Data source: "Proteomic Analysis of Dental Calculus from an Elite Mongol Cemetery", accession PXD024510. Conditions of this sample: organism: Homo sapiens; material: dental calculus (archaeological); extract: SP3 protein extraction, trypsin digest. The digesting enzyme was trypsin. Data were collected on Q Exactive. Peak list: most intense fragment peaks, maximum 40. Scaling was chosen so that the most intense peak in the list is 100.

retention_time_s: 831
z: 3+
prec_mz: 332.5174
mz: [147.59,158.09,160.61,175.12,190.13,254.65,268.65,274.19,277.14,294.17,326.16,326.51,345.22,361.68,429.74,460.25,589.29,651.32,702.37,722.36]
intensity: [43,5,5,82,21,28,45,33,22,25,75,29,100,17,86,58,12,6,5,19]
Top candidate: HRIEDAVR (secure)
Formula: C41H70N16O13
Share of listed intensity explained: 92%
Bond coverage: 7 of 7
Neutral mass: 994.530 Da
Order not shown by the fragments: none
Annotated peaks: 175.12 [y1 +R] | 274.19 [y2 +V] | 345.22 [y3 +A] | 460.25 [y4 +D] | 589.29 [y5 +E] | 702.37 [y6 +I] | 429.74 [y7++ +R] | 294.17 [b2 +HR] | 147.59 [b2++] | 268.65 [b4++ +IE] | 651.32 [b5 +D] | 326.16 [b5++] | 722.36 [b6 +A] | 361.68 [b6++] | 158.09 [y1-NH3] | 277.14 [b2-NH3] | 326.51 [precursor-H2O+++]